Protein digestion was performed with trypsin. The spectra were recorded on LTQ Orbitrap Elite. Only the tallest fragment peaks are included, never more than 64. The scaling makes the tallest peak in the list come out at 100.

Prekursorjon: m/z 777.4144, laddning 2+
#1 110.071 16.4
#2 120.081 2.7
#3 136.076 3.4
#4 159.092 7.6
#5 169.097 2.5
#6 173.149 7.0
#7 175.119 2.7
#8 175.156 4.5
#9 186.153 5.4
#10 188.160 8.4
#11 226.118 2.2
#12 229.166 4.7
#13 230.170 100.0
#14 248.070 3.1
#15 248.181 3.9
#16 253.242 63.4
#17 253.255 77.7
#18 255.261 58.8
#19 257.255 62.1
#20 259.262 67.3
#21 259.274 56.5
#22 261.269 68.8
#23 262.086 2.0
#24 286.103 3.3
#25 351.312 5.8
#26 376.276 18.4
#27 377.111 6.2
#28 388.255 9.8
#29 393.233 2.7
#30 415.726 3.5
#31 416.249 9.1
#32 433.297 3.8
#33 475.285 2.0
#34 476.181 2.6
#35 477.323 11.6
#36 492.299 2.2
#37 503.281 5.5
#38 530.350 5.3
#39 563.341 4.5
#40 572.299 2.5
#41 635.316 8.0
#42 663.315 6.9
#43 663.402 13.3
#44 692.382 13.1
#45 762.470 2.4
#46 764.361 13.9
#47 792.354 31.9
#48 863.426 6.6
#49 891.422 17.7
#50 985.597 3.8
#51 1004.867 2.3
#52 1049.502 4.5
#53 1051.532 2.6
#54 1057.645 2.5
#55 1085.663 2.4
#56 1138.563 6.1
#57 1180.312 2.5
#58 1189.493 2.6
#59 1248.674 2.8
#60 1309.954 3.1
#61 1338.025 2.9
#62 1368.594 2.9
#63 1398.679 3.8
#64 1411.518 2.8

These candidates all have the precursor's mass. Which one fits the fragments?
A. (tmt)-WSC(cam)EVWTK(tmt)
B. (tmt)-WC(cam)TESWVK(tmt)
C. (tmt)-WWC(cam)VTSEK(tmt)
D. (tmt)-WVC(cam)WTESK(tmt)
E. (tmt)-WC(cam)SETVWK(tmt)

Choice A ((tmt)-WSC(cam)EVWTK(tmt)).

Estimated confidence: near certain
Marked peaks: {"159.092": "imm. W", "230.170": "whole tag", "376.276": "y1", "388.255": "a1", "416.249": "b1", "475.285": "a2", "477.323": "y2", "503.281": "b2", "635.316": "a3", "663.315": "b3", "663.402": "y3", "762.470": "y4", "764.361": "a4", "792.354": "b4", "863.426": "a5", "891.422": "b5"}